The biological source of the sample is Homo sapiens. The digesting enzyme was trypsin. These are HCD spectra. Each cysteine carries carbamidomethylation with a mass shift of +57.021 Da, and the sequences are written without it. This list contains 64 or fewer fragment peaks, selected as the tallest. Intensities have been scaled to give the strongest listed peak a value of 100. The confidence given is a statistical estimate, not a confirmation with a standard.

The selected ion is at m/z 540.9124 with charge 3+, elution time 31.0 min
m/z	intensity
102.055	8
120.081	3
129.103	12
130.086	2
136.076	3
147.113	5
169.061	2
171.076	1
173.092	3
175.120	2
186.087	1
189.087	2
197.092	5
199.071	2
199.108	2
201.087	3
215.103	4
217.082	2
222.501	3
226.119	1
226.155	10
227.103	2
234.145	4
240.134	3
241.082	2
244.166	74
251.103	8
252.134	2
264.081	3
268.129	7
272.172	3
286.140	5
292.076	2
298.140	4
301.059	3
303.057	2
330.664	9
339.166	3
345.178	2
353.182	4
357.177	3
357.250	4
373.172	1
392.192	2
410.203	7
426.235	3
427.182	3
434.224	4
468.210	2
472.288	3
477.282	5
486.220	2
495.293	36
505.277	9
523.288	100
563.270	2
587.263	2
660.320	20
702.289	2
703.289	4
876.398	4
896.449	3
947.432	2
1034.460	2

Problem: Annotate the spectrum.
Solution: 147.11 y1, 234.15 y2, 434.22 y4, 563.27 y5, 660.32 y6, 330.66 y6++, 876.40 y8, 947.43 y9, 1034.46 y10, 215.10 b2, 286.14 b3, 357.18 b4, 486.22 b5, 587.26 b6, 129.10 y1-H2O, 130.09 y1-NH3, 345.18 y3-H2O, 173.09 y3-H2O++, 197.09 b2-H2O, 268.13 b3-H2O, 339.17 b4-H2O, 468.21 b5-H2O, 298.14 internal-PEA, 373.17 internal-TAAE, 427.18 internal-EPEA, 102.06 E immonium

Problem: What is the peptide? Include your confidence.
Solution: {"[+42.0106]-ATAAETSASEPEAESK": 0.99}